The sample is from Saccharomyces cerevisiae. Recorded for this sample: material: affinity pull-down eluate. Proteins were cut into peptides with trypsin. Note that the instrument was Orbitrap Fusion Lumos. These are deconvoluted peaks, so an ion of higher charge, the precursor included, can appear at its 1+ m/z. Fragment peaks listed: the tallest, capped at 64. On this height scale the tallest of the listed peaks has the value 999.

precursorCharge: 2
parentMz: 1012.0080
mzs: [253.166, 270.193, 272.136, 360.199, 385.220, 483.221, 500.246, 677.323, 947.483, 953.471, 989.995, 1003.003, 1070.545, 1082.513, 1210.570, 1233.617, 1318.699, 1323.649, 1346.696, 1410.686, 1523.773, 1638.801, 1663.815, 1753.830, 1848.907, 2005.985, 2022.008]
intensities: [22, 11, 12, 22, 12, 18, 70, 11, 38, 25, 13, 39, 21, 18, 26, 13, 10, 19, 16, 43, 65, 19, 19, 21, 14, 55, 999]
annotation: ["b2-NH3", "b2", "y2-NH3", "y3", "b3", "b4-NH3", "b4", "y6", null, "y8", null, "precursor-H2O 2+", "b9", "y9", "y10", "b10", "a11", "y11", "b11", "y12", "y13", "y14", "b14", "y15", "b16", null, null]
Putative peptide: IRDDISIQEYLTSEANR
Posterior probability: 99%
Also possible: n/a
Modified residues: none; Elemental formula: C85H139N25O32; Theoretical neutral mass: 2022.0018 Da; Intensity explained: 33%; Bonds covered: 12 of 16; Source protein: Acetyl-CoA carboxylase (ACC1, Q00955); Species: Saccharomyces cerevisiae; Peptide ends: one end was not made by the enzyme; Stretches of unproven order: I1-R2, T12-E14, A15-N16